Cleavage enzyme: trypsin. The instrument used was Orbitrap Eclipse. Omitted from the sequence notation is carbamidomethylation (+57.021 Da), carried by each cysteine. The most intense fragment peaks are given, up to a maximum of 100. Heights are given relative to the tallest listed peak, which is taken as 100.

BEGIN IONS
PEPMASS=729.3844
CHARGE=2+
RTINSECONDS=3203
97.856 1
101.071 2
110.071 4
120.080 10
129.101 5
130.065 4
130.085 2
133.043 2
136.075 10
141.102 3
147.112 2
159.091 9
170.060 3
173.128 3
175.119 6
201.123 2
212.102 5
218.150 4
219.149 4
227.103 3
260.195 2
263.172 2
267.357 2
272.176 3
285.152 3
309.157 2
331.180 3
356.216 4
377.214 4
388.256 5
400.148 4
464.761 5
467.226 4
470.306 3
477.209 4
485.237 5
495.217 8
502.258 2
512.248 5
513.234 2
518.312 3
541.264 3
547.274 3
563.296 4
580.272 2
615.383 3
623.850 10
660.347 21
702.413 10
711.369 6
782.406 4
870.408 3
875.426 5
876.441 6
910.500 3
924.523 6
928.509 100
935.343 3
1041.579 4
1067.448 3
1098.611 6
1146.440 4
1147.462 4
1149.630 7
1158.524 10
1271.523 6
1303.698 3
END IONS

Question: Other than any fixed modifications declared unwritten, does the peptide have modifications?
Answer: No, none.

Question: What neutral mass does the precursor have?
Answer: Result 1456.754 Da; calc: (m/z − 1.00728) × 2.

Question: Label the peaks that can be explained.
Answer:
m/z 129.101: y1-H2O
m/z 130.085: y1-NH3
m/z 147.112: y1
m/z 201.123: y2-NH3
m/z 218.150: y2
m/z 388.256: y4
m/z 400.148: b5-NH3
m/z 464.761: y10++
m/z 512.248: b6-H2O
m/z 513.234: b6-NH3
m/z 541.264: int. PESGGL
m/z 615.383: y7
m/z 702.413: y8
m/z 910.500: y10-H2O
m/z 928.509: y10
m/z 1041.579: y11
m/z 1098.611: y12

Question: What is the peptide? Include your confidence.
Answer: GSTNGLPESGGLGLAK (high, 99%)

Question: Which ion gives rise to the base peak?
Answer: Peak at m/z 928.509, assigned y10: the last 10 residues (PESGGLGLAK), charge 1+.

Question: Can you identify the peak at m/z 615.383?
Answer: m/z 615.383, ion y7, the last 7 residues (GGLGLAK), charge 1+.

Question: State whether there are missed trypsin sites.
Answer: Missed sites: 0.

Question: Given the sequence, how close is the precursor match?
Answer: The mass error is +1.4 ppm, as the calculated m/z is 729.3834.